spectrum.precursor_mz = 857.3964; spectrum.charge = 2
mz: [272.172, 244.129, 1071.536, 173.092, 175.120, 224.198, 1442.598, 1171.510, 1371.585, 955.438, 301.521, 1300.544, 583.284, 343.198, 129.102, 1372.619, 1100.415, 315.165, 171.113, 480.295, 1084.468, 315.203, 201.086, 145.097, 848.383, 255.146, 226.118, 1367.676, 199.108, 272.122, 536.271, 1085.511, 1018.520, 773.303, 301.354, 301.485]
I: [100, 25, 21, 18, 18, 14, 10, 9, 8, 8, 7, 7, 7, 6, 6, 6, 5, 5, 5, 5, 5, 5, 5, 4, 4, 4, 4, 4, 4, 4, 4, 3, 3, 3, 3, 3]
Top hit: TAAVAESEGSTWHDPR
Estimated confidence: 99%
PTMs: none
Formula: C72H108N22O27
Share of listed intensity explained: 70%
Bond coverage: 9 of 15
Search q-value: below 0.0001
Protein match: Acetyl-CoA C-acetyltransferase (OGH68_14165, A0ABY6I6G3)
Position in protein: 146-161
Order not shown by the fragments: T1-A2, G9-D14
Peak labels: 175.120 = y(1); 272.172 = y(2); 955.438 = y(8); 1084.468 = y(9); 1171.510 = y(10); 1300.544 = y(11); 1371.585 = y(12); 173.092 = b(2); 244.129 = b(3); 343.198 = b(4); 1442.598 = b(14); 255.146 = y(2)-NH3; 226.118 = b(3)-H2O; 145.097 = a(2); 315.203 = a(4); 848.383 = p-H2O^2+; 171.113 = int AV; 201.086 = int AE

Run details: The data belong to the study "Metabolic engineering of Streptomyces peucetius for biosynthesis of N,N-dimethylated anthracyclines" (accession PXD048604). Biological source: Streptomyces peucetius subsp. caesius. The industrial Streptomyces peucetius strain G001 was engineered with aclarubicin and rhodomycin pathway genes and a dnrS deletion to produce N,N-dimethylated anthracyclines. Label-free quantitative proteomics of the engineered strain MAG304, grown in E1 medium and harvested after 2, 3 or 4 days, was used to check whether the P450 DoxA is abundant enough. Proteins were cut into peptides with trypsin. Mass spectrometer: Q Exactive HF. Fragmentation method: HCD.